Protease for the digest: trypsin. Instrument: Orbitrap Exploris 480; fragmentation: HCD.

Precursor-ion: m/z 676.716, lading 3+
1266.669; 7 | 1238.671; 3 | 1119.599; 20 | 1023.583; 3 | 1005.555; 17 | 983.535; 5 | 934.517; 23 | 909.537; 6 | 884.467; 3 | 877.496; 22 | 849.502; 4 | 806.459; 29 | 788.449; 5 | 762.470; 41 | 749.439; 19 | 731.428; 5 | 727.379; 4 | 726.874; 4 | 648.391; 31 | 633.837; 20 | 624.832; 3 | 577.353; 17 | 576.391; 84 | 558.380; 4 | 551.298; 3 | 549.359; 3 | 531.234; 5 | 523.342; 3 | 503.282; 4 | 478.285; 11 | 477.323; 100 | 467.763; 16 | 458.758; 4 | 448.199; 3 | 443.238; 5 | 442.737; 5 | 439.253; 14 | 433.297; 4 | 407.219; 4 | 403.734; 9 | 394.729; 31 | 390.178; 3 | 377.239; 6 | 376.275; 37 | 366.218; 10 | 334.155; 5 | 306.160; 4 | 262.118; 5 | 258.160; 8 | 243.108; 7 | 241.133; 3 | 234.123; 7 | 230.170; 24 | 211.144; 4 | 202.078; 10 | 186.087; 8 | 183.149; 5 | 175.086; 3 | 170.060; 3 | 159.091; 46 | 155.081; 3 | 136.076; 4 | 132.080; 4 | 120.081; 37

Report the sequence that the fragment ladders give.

The precursor is at m/z 676.716, its charge is 3+, and its neutral mass is 2027.126 Da.

The y series goes from the C-terminus, and its starting value is water plus a proton (19.018):
y1 376.275: +357.257 = K(+229.16)
y2 477.323: +101.048 = T
y3 576.391: +99.068 = V
y4 762.470: +186.079 = W
y5 909.537: +147.067 = F
y6 1023.583: +114.046 = N
Spacing between the final y ion and MH+: 1004.55 = a gap (residues unknown)

b-ion series, N-terminus onward, starting at 1.007 (a proton):
b1 377.239: +376.232 = F with the terminal +229.16
b2 478.285: +101.046 = T
b3 577.353: +99.068 = V
b4 648.391: +71.038 = A
b5 749.439: +101.048 = T
b6 806.459: +57.020 = G
b7 877.496: +71.037 = A
b8 934.517: +57.021 = G
b9 1005.555: +71.038 = A
b10 1119.599: +114.044 = N
b11 1266.669: +147.070 = F

The assignment is [TMT6plex]-FTVATGAGANFWVTK[TMT6plex], and calculation gives its mass as 2027.125 Da.

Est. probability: 0.99
What each peak is:
m/z 376.275: y(1)
m/z 477.323: y(2)
m/z 576.391: y(3)
m/z 762.470: y(4)
m/z 909.537: y(5)
m/z 1023.583: y(6)
m/z 377.239: b(1)
m/z 478.285: b(2)
m/z 577.353: b(3)
m/z 648.391: b(4)
m/z 749.439: b(5)
m/z 806.459: b(6)
m/z 877.496: b(7)
m/z 934.517: b(8)
m/z 1005.555: b(9)
m/z 1119.599: b(10)
m/z 1266.669: b(11)
m/z 558.380: y(3)-H2O
m/z 731.428: b(5)-H2O
m/z 788.449: b(6)-H2O
m/z 549.359: a(3)
m/z 849.502: a(7)
m/z 1238.671: a(11)
m/z 186.087: internal-AN
m/z 234.123: internal-NF-CO
m/z 243.108: internal-GAN
m/z 262.118: internal-NF
m/z 306.160: internal-FW-CO
m/z 334.155: internal-FW
m/z 390.178: internal-GANF
m/z 448.199: internal-NFW
m/z 120.081: Imm-F
m/z 159.091: Imm-W
m/z 230.170: cleaved tag